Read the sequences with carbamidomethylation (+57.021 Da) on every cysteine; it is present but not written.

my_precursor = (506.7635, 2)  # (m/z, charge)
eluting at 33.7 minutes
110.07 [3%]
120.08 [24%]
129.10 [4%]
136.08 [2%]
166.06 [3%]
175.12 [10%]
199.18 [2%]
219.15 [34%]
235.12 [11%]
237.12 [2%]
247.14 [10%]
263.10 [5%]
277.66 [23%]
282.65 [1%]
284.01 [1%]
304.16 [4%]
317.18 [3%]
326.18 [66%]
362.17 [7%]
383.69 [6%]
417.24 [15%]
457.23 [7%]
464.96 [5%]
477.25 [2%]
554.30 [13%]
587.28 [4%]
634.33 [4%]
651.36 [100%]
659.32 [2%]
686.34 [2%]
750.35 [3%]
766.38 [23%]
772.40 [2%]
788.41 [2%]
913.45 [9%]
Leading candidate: VFDPHLER
Match confidence: 99%
Theoretical neutral mass: 1011.5138 Da; Matched intensity: 91%; Species: Homo sapiens; Measured neutral mass: 1011.512 Da; Stretches of unproven order: none
What each peak is:
110.07 [3%] = immonium H
120.08 [24%] = immonium F
129.10 [4%] = none
136.08 [2%] = none
166.06 [3%] = none
175.12 [10%] = y1
199.18 [2%] = none
219.15 [34%] = a2
235.12 [11%] = internal PH
237.12 [2%] = none
247.14 [10%] = b2
263.10 [5%] = internal FD
277.66 [23%] = y4^2
282.65 [1%] = none
284.01 [1%] = none
304.16 [4%] = y2
317.18 [3%] = y5-18^2
326.18 [66%] = y5^2
362.17 [7%] = b3
383.69 [6%] = y6^2
417.24 [15%] = y3
457.23 [7%] = y7^2
464.96 [5%] = none
477.25 [2%] = internal PHLE
554.30 [13%] = y4
587.28 [4%] = none
634.33 [4%] = y5-17
651.36 [100%] = y5
659.32 [2%] = none
686.34 [2%] = none
750.35 [3%] = none
766.38 [23%] = y6
772.40 [2%] = none
788.41 [2%] = none
913.45 [9%] = y7

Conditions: Source organism: Homo sapiens. Proteins were digested with trypsin. Method used for fragmentation: HCD.